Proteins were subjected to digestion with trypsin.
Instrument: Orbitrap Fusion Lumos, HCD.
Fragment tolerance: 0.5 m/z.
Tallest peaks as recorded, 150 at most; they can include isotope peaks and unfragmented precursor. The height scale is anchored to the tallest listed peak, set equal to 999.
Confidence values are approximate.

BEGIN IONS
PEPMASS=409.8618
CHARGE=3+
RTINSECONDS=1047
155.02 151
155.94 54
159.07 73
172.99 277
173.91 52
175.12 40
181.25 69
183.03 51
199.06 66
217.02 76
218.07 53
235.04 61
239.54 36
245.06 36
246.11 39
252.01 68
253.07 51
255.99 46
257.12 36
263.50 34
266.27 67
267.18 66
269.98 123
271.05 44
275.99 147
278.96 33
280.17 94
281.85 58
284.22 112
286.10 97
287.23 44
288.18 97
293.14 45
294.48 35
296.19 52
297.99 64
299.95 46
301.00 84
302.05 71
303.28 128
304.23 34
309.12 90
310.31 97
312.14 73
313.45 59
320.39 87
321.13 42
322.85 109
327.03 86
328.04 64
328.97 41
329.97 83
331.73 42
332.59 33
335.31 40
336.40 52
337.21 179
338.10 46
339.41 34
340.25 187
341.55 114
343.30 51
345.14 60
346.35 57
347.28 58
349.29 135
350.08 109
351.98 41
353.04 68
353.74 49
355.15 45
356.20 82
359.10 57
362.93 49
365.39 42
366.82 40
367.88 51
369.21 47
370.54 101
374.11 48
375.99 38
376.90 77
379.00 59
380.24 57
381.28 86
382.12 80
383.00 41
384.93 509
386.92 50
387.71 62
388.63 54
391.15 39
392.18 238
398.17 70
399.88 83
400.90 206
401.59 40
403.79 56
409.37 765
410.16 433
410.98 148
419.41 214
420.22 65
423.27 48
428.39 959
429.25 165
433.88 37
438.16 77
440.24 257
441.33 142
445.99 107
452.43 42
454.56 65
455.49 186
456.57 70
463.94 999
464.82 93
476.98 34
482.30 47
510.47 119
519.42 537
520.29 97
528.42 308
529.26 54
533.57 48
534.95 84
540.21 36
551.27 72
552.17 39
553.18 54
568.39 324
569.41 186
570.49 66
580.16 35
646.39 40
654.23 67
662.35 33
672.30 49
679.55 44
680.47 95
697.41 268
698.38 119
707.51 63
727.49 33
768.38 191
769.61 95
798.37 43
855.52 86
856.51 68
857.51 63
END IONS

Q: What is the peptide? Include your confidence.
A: GDEASAEQHRK 0.99

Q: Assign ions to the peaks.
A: 463.94 -> y8²⁺, 428.39 -> y7²⁺, 519.42 -> y9-H2O²⁺, 384.93 -> y6²⁺, 568.39 -> y4, 528.42 -> y9²⁺, 172.99 -> b2, 697.41 -> y5, 440.24 -> y3, 768.38 -> y6, 155.02 -> b2-H2O, 349.29 -> y5²⁺, 303.28 -> y2, 698.38 -> y5+i, 286.10 -> y7³⁺ or y2-NH3, 855.52 -> y7

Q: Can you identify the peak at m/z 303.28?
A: m/z 303.28 is labelled y2, which refers to the last 2 residues (RK), charge 1+.

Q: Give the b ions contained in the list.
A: b2.

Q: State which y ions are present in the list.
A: y2, y3, y4, y5, y6, y7, y8 and y9.